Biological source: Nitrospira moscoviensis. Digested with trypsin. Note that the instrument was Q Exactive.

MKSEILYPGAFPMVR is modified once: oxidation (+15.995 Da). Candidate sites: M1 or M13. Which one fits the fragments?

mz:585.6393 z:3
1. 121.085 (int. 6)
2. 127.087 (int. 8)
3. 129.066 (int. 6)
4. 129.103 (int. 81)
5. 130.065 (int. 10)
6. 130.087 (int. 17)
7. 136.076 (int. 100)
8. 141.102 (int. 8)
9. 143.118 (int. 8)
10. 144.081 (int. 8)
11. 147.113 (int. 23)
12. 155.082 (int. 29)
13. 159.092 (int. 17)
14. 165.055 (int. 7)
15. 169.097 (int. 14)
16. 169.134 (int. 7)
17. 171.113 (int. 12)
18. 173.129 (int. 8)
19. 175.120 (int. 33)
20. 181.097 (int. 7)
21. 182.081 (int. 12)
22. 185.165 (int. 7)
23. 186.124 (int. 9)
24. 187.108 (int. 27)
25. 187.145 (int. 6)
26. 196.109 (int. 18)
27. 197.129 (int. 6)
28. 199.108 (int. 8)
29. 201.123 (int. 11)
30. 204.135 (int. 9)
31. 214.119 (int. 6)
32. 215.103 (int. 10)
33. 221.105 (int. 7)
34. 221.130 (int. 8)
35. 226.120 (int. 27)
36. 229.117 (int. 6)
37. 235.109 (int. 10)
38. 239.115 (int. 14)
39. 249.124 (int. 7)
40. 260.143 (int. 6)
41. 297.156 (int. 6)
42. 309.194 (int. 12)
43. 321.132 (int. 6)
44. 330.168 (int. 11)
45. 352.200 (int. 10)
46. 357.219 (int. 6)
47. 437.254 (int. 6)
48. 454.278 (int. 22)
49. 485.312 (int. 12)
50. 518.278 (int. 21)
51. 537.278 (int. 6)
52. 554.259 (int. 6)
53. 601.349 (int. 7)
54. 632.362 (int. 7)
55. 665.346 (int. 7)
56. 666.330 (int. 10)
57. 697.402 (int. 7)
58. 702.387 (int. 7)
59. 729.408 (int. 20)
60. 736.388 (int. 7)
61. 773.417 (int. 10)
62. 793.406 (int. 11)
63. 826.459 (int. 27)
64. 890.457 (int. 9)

The modified residue is M13: MKSEILYPGAFPM(+15.99)VR. The ion evidence from y4 at 518.278, y7 at 793.406 and y8 at 890.457 matches a modified M13 and not a modification on M1.

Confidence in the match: 99%
Identified fragments:
136.076: immonium Y
175.120: y1
826.459: y8-CH4SO
226.120: int. PGA
454.278: y4-CH4SO
518.278: y4
729.408: y7-CH4SO
330.168: int. SEI
793.406: y7
890.457: y8
665.346: y5
736.388: y6
702.387: b6
601.349: y5-CH4SO
260.143: b2